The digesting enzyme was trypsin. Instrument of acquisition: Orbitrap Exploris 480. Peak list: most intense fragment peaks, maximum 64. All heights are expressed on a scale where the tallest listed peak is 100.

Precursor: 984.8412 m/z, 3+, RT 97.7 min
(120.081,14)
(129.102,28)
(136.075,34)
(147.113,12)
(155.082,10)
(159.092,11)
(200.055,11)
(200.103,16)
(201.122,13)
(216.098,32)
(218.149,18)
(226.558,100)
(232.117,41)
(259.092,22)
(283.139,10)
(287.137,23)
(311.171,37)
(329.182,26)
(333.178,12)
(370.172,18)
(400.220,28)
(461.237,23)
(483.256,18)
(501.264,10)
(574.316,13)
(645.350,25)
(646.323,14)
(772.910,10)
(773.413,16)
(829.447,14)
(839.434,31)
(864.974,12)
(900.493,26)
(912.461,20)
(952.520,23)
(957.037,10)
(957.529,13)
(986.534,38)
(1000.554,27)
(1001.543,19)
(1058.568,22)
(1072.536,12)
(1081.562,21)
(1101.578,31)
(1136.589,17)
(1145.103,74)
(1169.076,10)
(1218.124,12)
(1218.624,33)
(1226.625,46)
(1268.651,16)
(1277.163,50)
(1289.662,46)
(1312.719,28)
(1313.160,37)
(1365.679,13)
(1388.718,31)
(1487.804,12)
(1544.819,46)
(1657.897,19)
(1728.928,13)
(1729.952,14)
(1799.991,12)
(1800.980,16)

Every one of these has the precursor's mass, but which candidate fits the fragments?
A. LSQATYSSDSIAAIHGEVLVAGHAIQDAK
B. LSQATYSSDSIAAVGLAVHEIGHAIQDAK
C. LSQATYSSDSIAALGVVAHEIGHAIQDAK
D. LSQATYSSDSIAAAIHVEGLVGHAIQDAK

C

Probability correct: 99%
Fragment matches: y23++ (1145.103), y25++ (1277.163), y12+ (1289.662), y24++ (1226.625), y15+ (1544.819), b3-H2O+ (311.171), Y immonium (136.075), y11+ (1218.624), internal SQ (216.098), y22++ (1101.578), y13+ (1388.718), y8+ (839.434), y1-H2O+ (129.102), b4+ (400.220), y20++ (1000.554), y18++ (900.493), b3+ (329.182), y6+ (645.350), y4+ (461.237), internal SQA (287.137), y9+ (952.520), y10+ (1081.562), y16+ (1657.897), b5-H2O+ (483.256), y2+ (218.149), y23-NH3++ (1136.589), internal QA (200.103), y15++ isotope (773.413), y25-NH3++ (1268.651), y18+ isotope (1800.980), y16++ (829.447), b6-H2O+ (646.323), y17+ (1728.928), y5+ (574.316), b2+ (201.122), y24-NH3++ (1218.124), y18+ (1799.991), y14+ (1487.804), y3+ (333.178), y1+ (147.113), y17++ (864.974), y19++ (957.037), y15++ (772.910), b5+ (501.264)